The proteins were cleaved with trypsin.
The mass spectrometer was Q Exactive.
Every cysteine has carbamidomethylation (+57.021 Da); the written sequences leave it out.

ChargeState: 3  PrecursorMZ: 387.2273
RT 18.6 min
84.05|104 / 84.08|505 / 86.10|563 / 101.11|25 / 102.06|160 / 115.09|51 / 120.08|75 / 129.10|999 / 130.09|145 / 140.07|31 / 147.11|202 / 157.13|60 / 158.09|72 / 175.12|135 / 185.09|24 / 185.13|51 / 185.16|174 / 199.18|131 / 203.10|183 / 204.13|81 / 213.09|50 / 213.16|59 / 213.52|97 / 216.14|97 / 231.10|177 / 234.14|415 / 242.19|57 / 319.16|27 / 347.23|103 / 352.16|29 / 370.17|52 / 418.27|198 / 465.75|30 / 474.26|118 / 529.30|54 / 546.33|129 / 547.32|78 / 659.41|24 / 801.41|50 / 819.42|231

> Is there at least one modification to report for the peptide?
No modifications to list.

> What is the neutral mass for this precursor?
Applying (m/z − 1.00728) × 3 yields 1158.660 Da.

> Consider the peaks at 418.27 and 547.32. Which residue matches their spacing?
The step is 129.05; glutamate (E) has residue mass 129.04 and matches it.

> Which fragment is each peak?
84.05	Imm-E-H2O
84.08	Imm-K-NH3
86.10	Imm-L/I
101.11	Imm-K
102.06	Imm-E
129.10	y(1)-H2O
130.09	y(1)-NH3
147.11	y(1)
157.13	internal AL-CO
185.13	internal AL
185.16	a(2)
203.10	internal TE-CO
213.09	internal TE-H2O
213.16	b(2)
216.14	y(2)-H2O
231.10	internal TE
234.14	y(2)
242.19	internal LK
347.23	y(3)
418.27	y(4)
465.75	y(9)-NH3(2+)
474.26	y(9)(2+)
529.30	y(5)-H2O
547.32	y(5)
801.41	y(8)-H2O
819.42	y(8)

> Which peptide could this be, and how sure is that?
VLKGNTEALSK
Chance of being right: 0.99
Not ruled out: none in contention

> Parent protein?
Actin-related protein 2 (DPMN_071390, A0A9D3Z2V3), residues 329 to 339.

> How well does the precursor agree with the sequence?
The calculated m/z comes out at 387.2276, for an error of -0.7 ppm.

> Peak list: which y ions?
y1, y2, y3, y4, y5, y8 and y9.